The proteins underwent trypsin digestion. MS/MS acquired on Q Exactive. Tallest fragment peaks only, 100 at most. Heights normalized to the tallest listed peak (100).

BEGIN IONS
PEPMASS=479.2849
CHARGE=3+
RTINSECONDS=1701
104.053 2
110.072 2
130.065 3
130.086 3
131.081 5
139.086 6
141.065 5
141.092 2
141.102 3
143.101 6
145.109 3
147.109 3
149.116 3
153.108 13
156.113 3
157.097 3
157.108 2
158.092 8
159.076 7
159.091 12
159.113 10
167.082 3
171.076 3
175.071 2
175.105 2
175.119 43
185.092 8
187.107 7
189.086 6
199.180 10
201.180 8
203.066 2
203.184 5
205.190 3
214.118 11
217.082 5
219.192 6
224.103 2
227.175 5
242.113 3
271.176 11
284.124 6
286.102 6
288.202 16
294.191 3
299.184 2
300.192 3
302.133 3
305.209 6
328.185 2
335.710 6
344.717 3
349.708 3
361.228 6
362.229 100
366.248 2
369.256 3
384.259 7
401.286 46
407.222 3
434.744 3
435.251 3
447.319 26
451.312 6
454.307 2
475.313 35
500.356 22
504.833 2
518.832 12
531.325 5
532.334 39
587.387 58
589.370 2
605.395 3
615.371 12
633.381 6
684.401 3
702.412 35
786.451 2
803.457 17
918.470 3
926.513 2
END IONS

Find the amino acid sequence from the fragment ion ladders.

The precursor at m/z 479.2849, charge 3+, has a neutral mass of 1434.833 Da.

Here is the y series, read from the C-terminus and starting from water plus a proton (19.018):
y1 175.119: +156.101 = R
y2 288.202: +113.083 = L/I
y3 401.286: +113.084 = L/I
y4 500.356: +99.070 = V
y5 587.387: +87.031 = S
y6 702.412: +115.025 = D
y7 803.457: +101.045 = T
Step from the final y ion to the whole peptide (MH+): 632.38 = a gap, not read here

b series, N-terminal residue first, counted from a proton (1.007):
b1 362.229: +361.222 = G with the terminal +304.21
b2 475.313: +113.084 = L/I
b3 532.334: +57.021 = G
b4 633.381: +101.047 = T

Answer: the peptide is (+304.21)-GLGTTDSVLIR, with calculated mass 1434.835 Da. Telling L from I takes more than these masses.

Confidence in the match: 0.99
Annotation:
362.229	b1+
587.387	y5+
401.286	y3+
175.119	y1+
532.334	b3+
475.313	b2+
702.412	y6+
447.319	a2+
500.356	y4+
803.457	y7+
288.202	y2+
615.371	b4-H2O+
271.176	y2-NH3+
159.113	SV-CO internal
199.180	LI-CO internal
158.092	y1-NH3+
159.076	GT internal
187.107	SV internal
384.259	y3-NH3+
633.381	b4+
284.124	DSV-H2O internal
189.086	TD-CO internal
217.082	TD internal
227.175	LI internal
141.065	GT-H2O internal
131.081	GT-CO internal
302.133	DSV internal
684.401	y6-H2O+
918.470	b7-H2O+
605.395	a4+
300.192	SVL internal
175.071	DS-CO internal
203.066	DS internal
157.108	y1-H2O+